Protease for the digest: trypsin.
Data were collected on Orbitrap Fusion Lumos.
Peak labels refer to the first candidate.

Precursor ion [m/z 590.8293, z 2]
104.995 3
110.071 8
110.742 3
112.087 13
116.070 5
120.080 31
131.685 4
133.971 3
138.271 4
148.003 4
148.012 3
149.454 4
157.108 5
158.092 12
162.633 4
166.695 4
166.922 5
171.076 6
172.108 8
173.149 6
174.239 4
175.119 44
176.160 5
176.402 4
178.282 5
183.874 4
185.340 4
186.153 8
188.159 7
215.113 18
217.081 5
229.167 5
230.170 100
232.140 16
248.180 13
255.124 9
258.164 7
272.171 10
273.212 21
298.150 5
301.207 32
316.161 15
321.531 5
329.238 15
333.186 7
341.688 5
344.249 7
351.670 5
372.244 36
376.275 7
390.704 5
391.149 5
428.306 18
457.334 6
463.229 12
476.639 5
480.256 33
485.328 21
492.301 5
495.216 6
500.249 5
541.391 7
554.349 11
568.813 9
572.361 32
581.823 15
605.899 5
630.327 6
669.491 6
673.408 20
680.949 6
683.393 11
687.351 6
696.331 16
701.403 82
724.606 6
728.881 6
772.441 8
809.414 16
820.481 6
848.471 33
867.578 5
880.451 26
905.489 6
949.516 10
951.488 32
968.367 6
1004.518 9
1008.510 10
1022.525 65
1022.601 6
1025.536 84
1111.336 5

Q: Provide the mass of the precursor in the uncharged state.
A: (m/z − 1.00728) × 2 = 1179.644 Da.

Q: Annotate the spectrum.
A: 175.119 y1, 232.140 y2, 333.186 y3, 480.256 y4, 696.331 y6, 809.414 y7, 880.451 y8, 301.207 b1, 372.244 b2, 485.328 b3, 572.361 b4, 701.403 b5, 848.471 b6, 949.516 b7, 157.108 y1-18, 158.092 y1-17, 215.113 y2-17, 316.161 y3-17, 463.229 y4-17, 554.349 b4-18, 683.393 b5-18, 273.212 a1, 344.249 a2, 457.334 a3, 673.408 a5, 820.481 a6, 581.823 precursor-18(2+), 217.081 internal-SE, 112.087 immonium R-17, 120.080 immonium F, 230.170 intact tag

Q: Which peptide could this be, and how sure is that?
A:
  (tmt)-AALSEFTGR (prob. 99%)

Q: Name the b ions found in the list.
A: b1, b2, b3, b4, b5, b6 and b7.